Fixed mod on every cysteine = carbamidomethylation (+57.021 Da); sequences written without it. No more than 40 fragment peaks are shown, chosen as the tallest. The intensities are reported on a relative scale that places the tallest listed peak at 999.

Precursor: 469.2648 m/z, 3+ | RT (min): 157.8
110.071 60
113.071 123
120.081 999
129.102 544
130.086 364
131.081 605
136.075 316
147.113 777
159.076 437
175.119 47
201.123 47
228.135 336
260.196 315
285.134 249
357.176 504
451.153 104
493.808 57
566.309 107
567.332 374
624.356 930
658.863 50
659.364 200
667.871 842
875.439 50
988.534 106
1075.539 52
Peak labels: 147.113 [y1] | 260.196 [y2] | 493.808 [y8++] | 567.332 [y9++] | 624.356 [y10++] | 667.871 [y11++] | 159.076 [b2] | 129.102 [y1-H2O] | 130.086 [y1-NH3] | 658.863 [y11-H2O++] | 659.364 [y11-NH3++] | 131.081 [a2] | 120.081 [Imm-F]
Proposed peptide: ASNFDRLTQLIK, probability 99%
Modifications: none; Elemental formula: C62H104N18O19; Calculated monoisotopic mass: 1404.7725 Da; Matched intensity: 76%; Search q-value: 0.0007; Species: Pseudomonas putida; Order taken from the database: D5-L10

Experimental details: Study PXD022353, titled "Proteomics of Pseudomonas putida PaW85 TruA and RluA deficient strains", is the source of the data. The sample is from Pseudomonas putida KT2440. Experimental condition: strain: PaW85 (KT2440 isogenic); material: whole cells; genotype: wild type; medium: M9 glucose + casamino acids; time: mid-log phase. Protein cleavage by trypsin. MS instrument: LTQ Orbitrap XL.